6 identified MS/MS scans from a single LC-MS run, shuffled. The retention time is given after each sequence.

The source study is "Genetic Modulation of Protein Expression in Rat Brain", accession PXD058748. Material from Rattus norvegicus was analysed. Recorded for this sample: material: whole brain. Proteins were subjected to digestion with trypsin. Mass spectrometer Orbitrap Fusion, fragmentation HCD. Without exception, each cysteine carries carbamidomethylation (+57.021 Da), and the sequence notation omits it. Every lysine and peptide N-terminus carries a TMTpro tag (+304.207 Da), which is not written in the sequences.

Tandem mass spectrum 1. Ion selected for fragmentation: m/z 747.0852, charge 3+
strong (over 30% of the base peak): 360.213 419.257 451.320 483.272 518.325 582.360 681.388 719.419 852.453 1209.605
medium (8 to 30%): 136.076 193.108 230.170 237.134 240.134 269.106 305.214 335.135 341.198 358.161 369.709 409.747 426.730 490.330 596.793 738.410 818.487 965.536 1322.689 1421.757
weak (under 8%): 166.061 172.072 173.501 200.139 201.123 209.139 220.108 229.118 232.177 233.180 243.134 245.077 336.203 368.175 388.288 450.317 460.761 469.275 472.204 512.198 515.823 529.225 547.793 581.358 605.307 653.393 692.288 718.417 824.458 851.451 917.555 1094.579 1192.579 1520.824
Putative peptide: NVYGNIEDLVVHMK (prob. 99%)
Explained peaks:
136.076 imm. Y
172.072 internal GN
201.123 internal DL-CO
209.139 internal VH-CO
229.118 internal DL
237.134 internal VH
243.134 internal IE
245.077 internal ED
269.106 internal HM
305.214 whole tag
335.135 internal YGN
336.203 internal VVH
358.161 internal IED
360.213 y3²⁺
368.175 internal VHM
409.747 y4²⁺
419.257 b1
451.320 y1
472.204 internal NIED
490.330 a2
515.823 y6²⁺
518.325 b2
582.360 y2
653.393 a3
681.388 b3
719.419 y3
738.410 b4
818.487 y4
824.458 a5
852.453 b5
917.555 y5
965.536 b6
1094.579 b7
1192.579 b8-NH3
1209.605 b8
1322.689 b9
1421.757 b10
1520.824 b11
Eluted at 93.4 min

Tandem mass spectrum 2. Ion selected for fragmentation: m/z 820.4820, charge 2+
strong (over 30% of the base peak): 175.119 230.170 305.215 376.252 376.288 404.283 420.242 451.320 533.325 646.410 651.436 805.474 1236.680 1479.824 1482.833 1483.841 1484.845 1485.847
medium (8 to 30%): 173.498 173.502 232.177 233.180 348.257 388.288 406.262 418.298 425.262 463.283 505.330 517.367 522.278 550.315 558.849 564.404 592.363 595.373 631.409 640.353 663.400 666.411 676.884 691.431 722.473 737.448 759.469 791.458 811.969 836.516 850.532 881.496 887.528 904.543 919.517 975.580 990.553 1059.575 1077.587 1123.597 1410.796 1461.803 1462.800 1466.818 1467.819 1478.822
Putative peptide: VLNQQLTNHIR (prob. 99%)
Explained peaks:
175.119 y1
305.215 whole tag
376.288 a1
404.283 b1
425.262 y3
517.367 b2
522.278 y4-NH3
631.409 b3
640.353 y5
676.884 b9²⁺
759.469 b4
811.969 precursor-NH3²⁺
881.496 y7
887.528 b5
1123.597 y9
1236.680 y10
Eluted at 39.5 min

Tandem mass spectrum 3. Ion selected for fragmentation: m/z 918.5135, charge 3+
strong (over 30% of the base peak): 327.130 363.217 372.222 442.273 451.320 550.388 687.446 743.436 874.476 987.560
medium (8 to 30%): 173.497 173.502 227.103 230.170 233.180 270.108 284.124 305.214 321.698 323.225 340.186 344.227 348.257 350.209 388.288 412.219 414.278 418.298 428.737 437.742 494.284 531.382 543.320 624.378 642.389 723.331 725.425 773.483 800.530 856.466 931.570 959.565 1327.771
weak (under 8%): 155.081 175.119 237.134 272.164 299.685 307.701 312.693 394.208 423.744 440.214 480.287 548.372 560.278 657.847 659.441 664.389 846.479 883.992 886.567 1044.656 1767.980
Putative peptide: HTVTMIPGDGIGPELMLHVK (prob. 99%)
Explained peaks:
155.081 internal PG
227.103 internal PE
237.134 internal HV
270.108 internal PGD
272.164 b2²⁺
284.124 internal GPE
305.214 whole tag
312.693 b3-H2O²⁺
321.698 b3²⁺
327.130 internal PGDG
340.186 internal PEL
344.227 y3²⁺
363.217 b4-H2O²⁺
372.222 b4²⁺
414.278 a1
428.737 b5-H2O²⁺
437.742 b5²⁺
440.214 internal PGDGI
442.273 b1
451.320 y1
494.284 b6²⁺
543.320 b2
550.388 y2
624.378 b3-H2O
642.389 b3
664.389 y9²⁺
687.446 y3
725.425 b4-H2O
743.436 b4
800.530 y4
846.479 a5
856.466 b5-H2O
874.476 b5
883.992 y14²⁺
931.570 y5
959.565 a6
987.560 b6
1044.656 y6
1327.771 y9
Eluted at 89.8 min

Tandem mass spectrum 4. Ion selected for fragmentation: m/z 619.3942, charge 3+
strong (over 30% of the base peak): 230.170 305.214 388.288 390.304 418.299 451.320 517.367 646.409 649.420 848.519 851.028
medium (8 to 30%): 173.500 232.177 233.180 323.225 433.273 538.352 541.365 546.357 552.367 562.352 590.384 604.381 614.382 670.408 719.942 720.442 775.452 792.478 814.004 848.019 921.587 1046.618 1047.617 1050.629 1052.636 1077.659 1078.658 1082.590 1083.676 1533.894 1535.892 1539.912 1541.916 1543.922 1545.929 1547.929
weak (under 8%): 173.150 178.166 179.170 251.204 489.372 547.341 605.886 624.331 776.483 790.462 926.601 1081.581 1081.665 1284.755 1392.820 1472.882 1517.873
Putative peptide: LVEEKPTK (prob. 99%)
Explained peaks:
305.214 whole tag
390.304 a1
418.299 b1
451.320 y1
489.372 a2
517.367 b2
541.365 y4²⁺
552.367 y2
604.381 b5²⁺
605.886 y5²⁺
646.409 b3
649.420 y3
670.408 y6²⁺
719.942 y7²⁺
720.442 y7²⁺ 13C
775.452 b4
790.462 internal VEEK
Eluted at 36.8 min

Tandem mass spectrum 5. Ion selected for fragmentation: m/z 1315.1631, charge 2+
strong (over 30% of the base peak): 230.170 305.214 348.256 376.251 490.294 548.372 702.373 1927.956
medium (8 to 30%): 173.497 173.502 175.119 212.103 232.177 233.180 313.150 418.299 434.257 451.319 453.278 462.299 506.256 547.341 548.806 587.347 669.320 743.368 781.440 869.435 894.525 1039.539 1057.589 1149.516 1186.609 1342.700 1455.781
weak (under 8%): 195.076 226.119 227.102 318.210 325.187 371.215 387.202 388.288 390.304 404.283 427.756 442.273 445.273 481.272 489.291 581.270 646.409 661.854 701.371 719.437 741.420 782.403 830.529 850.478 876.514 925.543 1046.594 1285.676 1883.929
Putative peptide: ANPDPNTCLGVFGLSLYTTER (prob. 99%)
Explained peaks:
175.119 y1
212.103 internal NP
305.214 whole tag
313.150 internal PNT
348.256 a1
376.251 b1
387.202 y3-H2O
462.299 a2
490.294 b2
506.256 y4
587.347 b3
669.320 y5
702.373 b4
782.403 y6
869.435 y7
1039.539 y9
1186.609 y10
1285.676 y11
1342.700 y12
1455.781 y13
1927.956 y17
Eluted at 93.0 min

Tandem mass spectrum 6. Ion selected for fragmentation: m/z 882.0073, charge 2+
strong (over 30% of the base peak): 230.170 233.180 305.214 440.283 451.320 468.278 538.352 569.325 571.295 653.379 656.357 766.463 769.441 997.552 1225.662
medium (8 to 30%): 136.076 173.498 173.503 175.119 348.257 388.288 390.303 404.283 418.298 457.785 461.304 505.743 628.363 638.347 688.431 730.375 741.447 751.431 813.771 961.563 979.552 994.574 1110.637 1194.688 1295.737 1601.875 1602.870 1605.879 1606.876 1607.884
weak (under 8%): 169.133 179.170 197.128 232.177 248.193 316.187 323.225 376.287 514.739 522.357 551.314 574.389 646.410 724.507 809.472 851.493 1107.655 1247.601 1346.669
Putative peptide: YTSILDLDSK (prob. 99%)
Explained peaks:
136.076 imm. Y
305.214 whole tag
440.283 a1
451.320 y1
468.278 b1
538.352 y2
551.314 b2-H2O
569.325 b2
628.363 a3
638.347 b3-H2O
653.379 y3
656.357 b3
741.447 a4
751.431 b4-H2O
766.463 y4
769.441 b4
994.574 y6
997.552 b6
1107.655 y7
1110.637 b7
1194.688 y8
1225.662 b8
1295.737 y9
Probable second peptide in the scan: IVEYLVGDGPQNR, charge 2, m/z 882.49; its peaks: y1 175.119, y5 571.295, b3 646.410, b4 809.472, y11 1247.601, y12 1346.669
Eluted at 82.1 min